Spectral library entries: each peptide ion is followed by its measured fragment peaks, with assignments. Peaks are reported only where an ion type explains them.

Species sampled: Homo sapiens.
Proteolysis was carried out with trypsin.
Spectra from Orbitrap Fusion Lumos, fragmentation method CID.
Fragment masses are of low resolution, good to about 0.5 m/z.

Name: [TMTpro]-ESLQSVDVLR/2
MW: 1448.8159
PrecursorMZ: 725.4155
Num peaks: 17
387.3 629 y3
388.3 76 y3 iso1
434.4 223 b1
502.4 66 y4
521.3 84 b2
634.4 117 b3
688.5 115 y6
716.5 555 prec-H2O(2+)
745.4 50 b4-NH3
762.4 176 b4
816.3 93 y7
849.3 52 b5
929.5 80 y8
948.6 102 b6
1016.6 369 y9
1063.6 999 b7
1162.6 130 b8
Est. probability: 0.99

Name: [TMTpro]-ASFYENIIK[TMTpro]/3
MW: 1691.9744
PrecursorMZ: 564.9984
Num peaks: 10
451.4 960 y1
452.3 47 y1 iso1
508.9 318 b6(2+)
556.8 417 b7-H2O(2+)
559.0 81 prec-H2O(3+)
610.4 66 b3
622.0 999 b8(2+)
773.4 60 b4
902.5 51 b5
1016.5 214 b6
Est. probability: 0.99

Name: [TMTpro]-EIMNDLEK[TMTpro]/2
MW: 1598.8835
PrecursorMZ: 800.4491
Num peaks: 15
434.3 329 b1
451.4 411 y1
547.5 196 b2
580.4 145 y2
678.4 136 b3
693.5 642 y3
791.8 999 prec-H2O(2+)
808.5 65 y4
907.5 653 b5
922.6 165 y5
1020.6 110 b6
1053.7 276 y6
1149.6 348 b7
1166.7 345 y7
1167.9 86 y7 iso1
Est. probability: 0.99